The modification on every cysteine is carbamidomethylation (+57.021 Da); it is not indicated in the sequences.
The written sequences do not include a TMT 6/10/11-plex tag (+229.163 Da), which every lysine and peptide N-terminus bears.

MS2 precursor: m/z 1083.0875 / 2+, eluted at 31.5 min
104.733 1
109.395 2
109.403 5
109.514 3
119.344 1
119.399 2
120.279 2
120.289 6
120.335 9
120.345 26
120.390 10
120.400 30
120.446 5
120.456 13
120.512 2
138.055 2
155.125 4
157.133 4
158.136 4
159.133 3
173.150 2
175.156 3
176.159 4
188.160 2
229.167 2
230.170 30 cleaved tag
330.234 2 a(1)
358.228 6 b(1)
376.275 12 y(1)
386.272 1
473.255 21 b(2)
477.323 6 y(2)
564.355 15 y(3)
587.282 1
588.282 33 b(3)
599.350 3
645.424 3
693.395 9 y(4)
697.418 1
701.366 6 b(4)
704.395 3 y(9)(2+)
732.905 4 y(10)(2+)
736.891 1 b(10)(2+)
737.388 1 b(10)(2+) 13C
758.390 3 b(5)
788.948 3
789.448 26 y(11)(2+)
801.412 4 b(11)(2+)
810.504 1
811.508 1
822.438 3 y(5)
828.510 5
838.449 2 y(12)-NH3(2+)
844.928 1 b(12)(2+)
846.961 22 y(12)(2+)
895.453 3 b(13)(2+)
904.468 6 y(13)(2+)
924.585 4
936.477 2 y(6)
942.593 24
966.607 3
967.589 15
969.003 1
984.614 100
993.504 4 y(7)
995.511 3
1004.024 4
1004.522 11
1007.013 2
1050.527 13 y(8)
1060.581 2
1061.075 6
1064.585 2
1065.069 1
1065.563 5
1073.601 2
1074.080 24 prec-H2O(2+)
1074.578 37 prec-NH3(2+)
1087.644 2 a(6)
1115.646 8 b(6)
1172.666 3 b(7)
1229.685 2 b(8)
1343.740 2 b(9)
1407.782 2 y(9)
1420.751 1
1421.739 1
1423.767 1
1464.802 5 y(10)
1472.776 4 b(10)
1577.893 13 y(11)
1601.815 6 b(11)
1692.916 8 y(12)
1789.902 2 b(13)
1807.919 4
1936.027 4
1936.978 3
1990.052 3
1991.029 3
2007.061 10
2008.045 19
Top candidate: QDDLGKGGNEESTK (prob. 99%)
Molecular formula: C82[13C]12H156N21[15N]3O33 | Calculated mass: 2164.1580 Da | Precursor error: +1.1 ppm | Explained intensity: 47% | Cleavages seen: 13 of 13 | Protein match: Superoxide dismutase [Cu-Zn] (Sod1, P08228) | Residues: 124-137 | Measured neutral mass: 2164.160 Da | Order not shown by the fragments: none

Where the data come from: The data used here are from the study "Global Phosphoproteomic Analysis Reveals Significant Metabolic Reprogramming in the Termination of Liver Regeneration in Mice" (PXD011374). The sample originates from Mus musculus. Recorded for this sample: material: liver; extract: phosphopeptides (IMAC enrichment). Proteins were subjected to digestion with trypsin. Instrument: Q Exactive Plus, HCD.